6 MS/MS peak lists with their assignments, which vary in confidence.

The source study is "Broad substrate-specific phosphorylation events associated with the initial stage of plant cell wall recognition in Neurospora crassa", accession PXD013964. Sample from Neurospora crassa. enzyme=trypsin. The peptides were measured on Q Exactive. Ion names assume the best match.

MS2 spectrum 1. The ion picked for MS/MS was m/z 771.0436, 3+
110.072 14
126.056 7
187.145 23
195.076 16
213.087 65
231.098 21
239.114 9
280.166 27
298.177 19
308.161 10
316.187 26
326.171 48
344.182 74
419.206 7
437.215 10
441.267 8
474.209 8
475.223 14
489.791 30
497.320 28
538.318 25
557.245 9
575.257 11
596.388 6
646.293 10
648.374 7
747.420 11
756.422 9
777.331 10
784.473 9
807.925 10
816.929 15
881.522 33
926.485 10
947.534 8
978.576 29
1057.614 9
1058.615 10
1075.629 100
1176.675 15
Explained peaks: 110.07 -> imm(H); 213.09 -> b(2)-18; 231.10 -> b(2); 239.11 -> int TH; 280.17 -> int TVP-18; 298.18 -> int TVP; 316.19 -> a(3); 326.17 -> b(3)-18; 344.18 -> b(3); 437.22 -> int PTHT; 441.27 -> y(8)^2+; 475.22 -> b(4); 489.79 -> y(9)^2+; 497.32 -> y(4); 538.32 -> y(10)^2+; 596.39 -> y(5); 747.42 -> y(14)-18^2+; 756.42 -> y(14)^2+; 784.47 -> y(7); 881.52 -> y(8); 978.58 -> y(9); 1057.61 -> y(10)-18; 1058.62 -> y(10)-18 iso1; 1075.63 -> y(10); 1176.68 -> y(11)
First choice: (ac)-STIMASS(ph)PTHTPPPSTVPRPK
Match confidence: 75%
Could also be: (ac)-STIMAS(ph)SPTHTPPPSTVPRPK, probability 15%; (ac)-STIMASSPT(ph)HTPPPSTVPRPK, probability 5%
Localization is not certain.

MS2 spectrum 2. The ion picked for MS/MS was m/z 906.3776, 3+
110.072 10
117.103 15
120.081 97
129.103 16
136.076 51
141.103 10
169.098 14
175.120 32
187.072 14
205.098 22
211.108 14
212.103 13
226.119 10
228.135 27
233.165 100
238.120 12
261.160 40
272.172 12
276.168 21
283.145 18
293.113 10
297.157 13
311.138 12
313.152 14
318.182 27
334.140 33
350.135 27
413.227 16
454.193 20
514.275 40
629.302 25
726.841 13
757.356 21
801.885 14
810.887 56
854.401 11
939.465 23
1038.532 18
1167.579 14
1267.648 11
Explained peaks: 110.07 -> imm(H); 120.08 -> imm(F); 136.08 -> imm(Y); 141.10 -> int PA-28; 169.10 -> int PA; 175.12 -> y(1); 187.07 -> int GE; 205.10 -> int FG; 233.17 -> a(2); 261.16 -> b(2); 276.17 -> y(2); 283.15 -> int YF-28; 293.11 -> int EY; 311.14 -> int YF; 318.18 -> b(3); 334.14 -> int FGE; 350.14 -> int GEY; 413.23 -> y(3); 514.28 -> y(4); 629.30 -> y(5); 757.36 -> b(6); 939.47 -> y(8)-98; 1038.53 -> y(9)-98; 1167.58 -> y(10)-98
First choice: IFGEYFGS(ph)PASTDEVS(ph)LQDTHTR
Match confidence: 65%
Could also be: IFGEYFGSPAS(ph)TDEVS(ph)LQDTHTR, probability 20%; IFGEY(ph)FGSPASTDEVS(ph)LQDTHTR, probability 10%; IFGEYFGSPAST(ph)DEVS(ph)LQDTHTR, probability 5%
Localization is not certain.

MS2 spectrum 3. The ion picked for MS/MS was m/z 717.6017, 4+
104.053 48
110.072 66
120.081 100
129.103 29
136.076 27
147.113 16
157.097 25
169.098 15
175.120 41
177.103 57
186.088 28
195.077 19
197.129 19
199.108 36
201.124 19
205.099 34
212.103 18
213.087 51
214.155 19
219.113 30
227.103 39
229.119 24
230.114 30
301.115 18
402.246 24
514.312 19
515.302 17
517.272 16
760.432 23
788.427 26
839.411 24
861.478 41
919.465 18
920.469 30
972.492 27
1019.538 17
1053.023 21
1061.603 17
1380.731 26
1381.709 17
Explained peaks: 104.05 -> imm(M); 110.07 -> imm(H); 120.08 -> imm(F); 129.10 -> y(1)-18; 147.11 -> y(1); 213.09 -> b(2)-18; 760.43 -> y(6); 861.48 -> y(7); 972.49 -> y(17)^2+; 1061.60 -> y(9); 1380.73 -> y(12)
First choice: (ac)-STMGPATVHPETHVGFDSITSQIERK
Match confidence: 60%
Could also be: none found

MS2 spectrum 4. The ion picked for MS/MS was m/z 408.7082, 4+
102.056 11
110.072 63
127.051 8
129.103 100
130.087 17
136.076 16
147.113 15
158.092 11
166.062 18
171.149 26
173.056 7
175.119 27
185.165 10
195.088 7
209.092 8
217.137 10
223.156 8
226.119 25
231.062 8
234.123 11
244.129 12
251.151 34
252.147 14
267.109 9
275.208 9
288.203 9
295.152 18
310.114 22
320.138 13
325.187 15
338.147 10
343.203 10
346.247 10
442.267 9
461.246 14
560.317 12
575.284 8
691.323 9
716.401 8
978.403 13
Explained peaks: 129.10 -> y(1)-18; 130.09 -> y(1)-17; 147.11 -> y(1); 171.15 -> a(2); 275.21 -> y(2); 346.25 -> y(3); 442.27 -> b(4); 691.32 -> y(6); 978.40 -> y(9)
First choice: VVDKVIGDDDDDAKK
Match confidence: 90%
Could also be: none found
Share of listed intensity explained: 31%
Bond coverage: 6 of 14

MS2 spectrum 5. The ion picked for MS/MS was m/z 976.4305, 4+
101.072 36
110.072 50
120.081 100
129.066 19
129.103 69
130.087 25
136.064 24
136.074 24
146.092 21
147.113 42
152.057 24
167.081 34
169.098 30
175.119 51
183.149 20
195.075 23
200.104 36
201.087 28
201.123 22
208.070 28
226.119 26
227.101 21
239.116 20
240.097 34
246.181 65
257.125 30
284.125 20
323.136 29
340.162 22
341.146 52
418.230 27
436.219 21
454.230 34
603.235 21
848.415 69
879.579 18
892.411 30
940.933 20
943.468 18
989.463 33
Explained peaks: 101.07 -> a(1); 110.07 -> imm(H); 120.08 -> imm(F); 129.10 -> y(1)-18; 130.09 -> y(1)-17; 136.07 -> imm(Y); 147.11 -> y(1); 169.10 -> int PA; 201.09 -> int AE; 239.12 -> b(2)-18; 240.10 -> b(2)-17; 246.18 -> y(2); 257.13 -> b(2); 340.16 -> b(3)-18; 341.15 -> b(3)-17; 418.23 -> y(4); 454.23 -> b(4)-17; 848.42 -> y(8); 892.41 -> y(17)^2+; 940.93 -> y(18)^2+; 989.46 -> y(19)^2+
First choice: QQTIAAAEYQRPHS(ph)PS(ph)PPPPDTETTGHPAFDGDVK
Match confidence: 50%
Could also be: none found

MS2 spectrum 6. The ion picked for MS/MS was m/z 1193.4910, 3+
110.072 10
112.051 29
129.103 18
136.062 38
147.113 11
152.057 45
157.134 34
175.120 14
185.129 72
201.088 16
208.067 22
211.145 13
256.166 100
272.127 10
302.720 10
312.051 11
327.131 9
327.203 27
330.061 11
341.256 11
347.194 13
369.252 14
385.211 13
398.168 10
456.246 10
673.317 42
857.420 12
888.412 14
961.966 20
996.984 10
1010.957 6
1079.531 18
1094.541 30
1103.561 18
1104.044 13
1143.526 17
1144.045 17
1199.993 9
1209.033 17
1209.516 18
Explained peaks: 110.07 -> imm(H); 129.10 -> y(1)-18; 147.11 -> y(1); 157.13 -> a(2); 185.13 -> b(2); 201.09 -> int AE; 256.17 -> b(3); 272.13 -> int AEA; 327.13 -> int PND; 341.26 -> a(4); 347.19 -> y(3); 369.25 -> b(4); 385.21 -> int ALAE; 398.17 -> int APND; 673.32 -> y(6); 888.41 -> y(9)
First choice: ALALAEAES(ph)QPVTES(ph)EAAHDEHEDSGAPNDAEK
Match confidence: 45%
Could also be: ALALAEAES(ph)QPVT(ph)ESEAAHDEHEDSGAPNDAEK, probability 25%; ALALAEAESQPVT(ph)ES(ph)EAAHDEHEDSGAPNDAEK, probability 5%; ALALAEAES(ph)QPVTESEAAHDEHEDS(ph)GAPNDAEK, probability 5%
Localization is not certain.